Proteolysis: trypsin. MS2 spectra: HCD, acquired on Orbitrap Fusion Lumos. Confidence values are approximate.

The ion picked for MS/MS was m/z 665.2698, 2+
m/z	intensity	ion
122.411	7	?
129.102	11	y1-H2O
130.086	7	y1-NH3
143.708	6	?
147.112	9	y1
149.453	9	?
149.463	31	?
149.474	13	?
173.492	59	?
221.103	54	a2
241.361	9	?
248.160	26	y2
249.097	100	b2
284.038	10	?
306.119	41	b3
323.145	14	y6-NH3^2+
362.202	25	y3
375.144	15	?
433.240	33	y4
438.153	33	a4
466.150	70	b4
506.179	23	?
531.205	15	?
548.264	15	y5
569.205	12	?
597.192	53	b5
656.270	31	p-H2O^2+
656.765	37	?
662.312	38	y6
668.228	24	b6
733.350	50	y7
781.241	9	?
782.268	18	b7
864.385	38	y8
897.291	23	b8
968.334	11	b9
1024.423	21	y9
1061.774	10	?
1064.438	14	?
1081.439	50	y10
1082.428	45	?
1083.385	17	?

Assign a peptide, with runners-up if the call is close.
#1 (pyro)-QHGC(cam)MANDANTK (prob. 99%)

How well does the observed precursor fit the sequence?
Calc. m/z 665.2692, error +1.0 ppm.

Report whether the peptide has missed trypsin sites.
There are none.